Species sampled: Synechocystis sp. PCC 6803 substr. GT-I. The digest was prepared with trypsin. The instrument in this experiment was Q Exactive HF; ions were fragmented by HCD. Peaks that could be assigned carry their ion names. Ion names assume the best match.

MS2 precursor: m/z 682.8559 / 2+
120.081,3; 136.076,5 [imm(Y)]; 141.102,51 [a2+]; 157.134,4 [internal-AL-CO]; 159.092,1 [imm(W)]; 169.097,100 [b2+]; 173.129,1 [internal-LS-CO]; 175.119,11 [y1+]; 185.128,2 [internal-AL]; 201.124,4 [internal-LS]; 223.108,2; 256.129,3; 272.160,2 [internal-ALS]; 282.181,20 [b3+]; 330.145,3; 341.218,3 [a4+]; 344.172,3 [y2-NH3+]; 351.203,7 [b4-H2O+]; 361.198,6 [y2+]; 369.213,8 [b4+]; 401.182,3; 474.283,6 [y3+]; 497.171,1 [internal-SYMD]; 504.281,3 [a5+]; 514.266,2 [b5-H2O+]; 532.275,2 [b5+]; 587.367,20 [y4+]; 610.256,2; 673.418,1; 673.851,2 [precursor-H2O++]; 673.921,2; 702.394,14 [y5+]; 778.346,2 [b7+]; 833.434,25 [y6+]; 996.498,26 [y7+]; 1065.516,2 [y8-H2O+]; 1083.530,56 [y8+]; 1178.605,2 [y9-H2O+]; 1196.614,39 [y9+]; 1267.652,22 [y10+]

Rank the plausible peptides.
PALSYMDIIWR
Estimated probability: 99%

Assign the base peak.
m/z 169.097 is b2+: the first 2 residues (PA), charge 1+.

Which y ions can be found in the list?
y1, y2, y3, y4, y5, y6, y7, y8, y9 and y10.

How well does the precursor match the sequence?
theoretical_mz=682.8552; error=+1.0 ppm.

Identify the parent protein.
Delta-aminolevulinic acid dehydratase (hemB, P77969), residues 252 to 262.